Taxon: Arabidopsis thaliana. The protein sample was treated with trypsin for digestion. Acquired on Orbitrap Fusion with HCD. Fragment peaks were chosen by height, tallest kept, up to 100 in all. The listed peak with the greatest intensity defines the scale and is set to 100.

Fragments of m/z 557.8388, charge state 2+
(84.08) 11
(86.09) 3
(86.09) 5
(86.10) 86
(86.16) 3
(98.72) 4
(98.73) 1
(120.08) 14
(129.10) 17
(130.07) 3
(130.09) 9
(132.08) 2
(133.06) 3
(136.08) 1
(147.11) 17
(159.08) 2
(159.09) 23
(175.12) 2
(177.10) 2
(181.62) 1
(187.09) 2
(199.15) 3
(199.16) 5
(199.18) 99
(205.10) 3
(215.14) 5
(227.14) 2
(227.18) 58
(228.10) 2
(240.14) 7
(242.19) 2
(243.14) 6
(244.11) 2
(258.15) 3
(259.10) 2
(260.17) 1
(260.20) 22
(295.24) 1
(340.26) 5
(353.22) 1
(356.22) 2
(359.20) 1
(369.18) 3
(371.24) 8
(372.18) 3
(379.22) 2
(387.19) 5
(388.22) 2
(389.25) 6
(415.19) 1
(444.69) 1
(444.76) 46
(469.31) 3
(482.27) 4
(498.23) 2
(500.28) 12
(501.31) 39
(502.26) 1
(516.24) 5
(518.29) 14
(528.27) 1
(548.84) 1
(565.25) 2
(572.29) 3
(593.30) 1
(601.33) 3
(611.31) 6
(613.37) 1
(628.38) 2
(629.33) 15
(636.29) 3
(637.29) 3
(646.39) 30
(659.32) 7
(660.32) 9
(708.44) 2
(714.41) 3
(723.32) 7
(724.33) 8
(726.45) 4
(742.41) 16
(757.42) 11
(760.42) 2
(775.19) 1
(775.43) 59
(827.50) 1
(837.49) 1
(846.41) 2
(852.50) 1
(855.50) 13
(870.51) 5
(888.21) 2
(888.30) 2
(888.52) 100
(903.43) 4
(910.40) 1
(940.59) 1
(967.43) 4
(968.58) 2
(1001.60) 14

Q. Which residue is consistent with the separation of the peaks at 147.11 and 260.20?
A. The gap comes to 113.09. The residue that fits is leucine or isoleucine (L/I), residue mass 113.08.

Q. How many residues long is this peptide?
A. Residues: 9.

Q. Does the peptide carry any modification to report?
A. No, there is none to report.

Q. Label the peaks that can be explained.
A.
* 147.11 = y1 +K
* 260.20 = y2 +L
* 389.25 = y3 +E
* 518.29 = y4 +E
* 646.39 = y5 +K
* 775.43 = y6 +E
* 388.22 = y6^2
* 888.52 = y7 +I
* 444.76 = y7^2
* 1001.60 = y8 +L
* 501.31 = y8^2
* 227.18 = b2 +LL
* 340.26 = b3 +I
* 469.31 = b4 +E
* 726.45 = b6 +KE
* 855.50 = b7 +E
* 968.58 = b8 +L
* 129.10 = y1-H2O
* 130.09 = y1-NH3
* 242.19 = y2-H2O
* 371.24 = y3-H2O
* 500.28 = y4-H2O
* 628.38 = y5-H2O
* 757.42 = y6-H2O
* 379.22 = y6-H2O^2
* 870.51 = y7-H2O
* 708.44 = b6-H2O
* 837.49 = b7-H2O
* 199.18 = a2
* 827.50 = a7
* 940.59 = a8
* 548.84 = p-H2O^2
* 215.14 = internal IE-CO
* 240.14 = internal EK-H2O
* 243.14 = internal IE
* 258.15 = internal EK
* 259.10 = internal EE
* 356.22 = internal LIE
* 369.18 = internal EKE-H2O
* 372.18 = internal EEL
* 387.19 = internal EKE
* 516.24 = internal EKEE
* 84.08 = Imm-K-NH3
* 86.10 = Imm-L/I

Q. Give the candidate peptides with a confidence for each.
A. LLIEKEELK (99%)

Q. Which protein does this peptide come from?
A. Beta carbonic anhydrase 1, chloroplastic (BCA1, P27140), residues 93 to 101 (shared; other genes: 2).

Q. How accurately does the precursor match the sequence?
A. The deviation from the calculated m/z of 557.8395 is -1.3 ppm.